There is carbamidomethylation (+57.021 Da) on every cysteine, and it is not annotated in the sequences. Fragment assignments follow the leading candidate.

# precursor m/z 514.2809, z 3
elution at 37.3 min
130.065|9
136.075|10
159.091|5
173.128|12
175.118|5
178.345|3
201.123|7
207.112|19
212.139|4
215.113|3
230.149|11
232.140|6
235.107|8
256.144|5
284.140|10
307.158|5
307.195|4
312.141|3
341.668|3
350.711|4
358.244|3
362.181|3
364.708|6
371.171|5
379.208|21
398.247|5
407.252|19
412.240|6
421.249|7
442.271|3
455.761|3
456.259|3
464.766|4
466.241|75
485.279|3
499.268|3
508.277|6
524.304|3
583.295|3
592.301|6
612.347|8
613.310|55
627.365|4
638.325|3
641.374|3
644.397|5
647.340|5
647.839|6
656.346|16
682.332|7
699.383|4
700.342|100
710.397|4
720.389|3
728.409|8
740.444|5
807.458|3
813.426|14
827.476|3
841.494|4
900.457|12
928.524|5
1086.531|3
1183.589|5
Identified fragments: {"175.118": "y1", "232.140": "y2", "379.208": "y3", "466.241": "y4", "613.310": "y5", "307.158": "y5++", "700.342": "y6", "813.426": "y7", "900.457": "y8", "1086.531": "y9", "1183.589": "y10", "592.301": "y10++", "656.346": "y11++", "720.389": "y12++", "230.149": "b2", "358.244": "b3", "641.374": "b5", "728.409": "b6", "364.708": "b6++", "841.494": "b7", "421.249": "b7++", "928.524": "b8", "464.766": "b8++", "215.113": "y2-NH3", "362.181": "y3-NH3", "682.332": "y6-H2O", "341.668": "y6-H2O++", "583.295": "y10-H2O++", "647.340": "y11-H2O++", "212.139": "b2-H2O", "710.397": "b6-H2O", "412.240": "b7-H2O++", "455.761": "b8-H2O++", "508.277": "p-H2O+++", "173.128": "internal SL-CO", "201.123": "internal SL", "207.112": "internal SF-CO", "235.107": "internal SF", "256.144": "internal PW-CO", "284.140": "internal PW", "371.171": "internal PWS", "499.268": "internal KPWS", "159.091": "immonium W", "647.839": "y11-H2O++ iso1"}
Best match: TKKPWSLSFSFGR
Estimated confidence: 0.99
Mods: none
Chemical formula: C73H109N19O18
Backbone bonds with an ion: 12 of 12
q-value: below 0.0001
Observed mass: 1539.821 Da
Residues whose order the peaks leave open: none

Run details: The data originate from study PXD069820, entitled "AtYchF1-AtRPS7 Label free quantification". Biological source: Arabidopsis thaliana. Sample conditions: material: whole seedlings; time: 11 days old. Proteins were digested with trypsin. Fragment spectra were generated by HCD and measured on Orbitrap Fusion Lumos.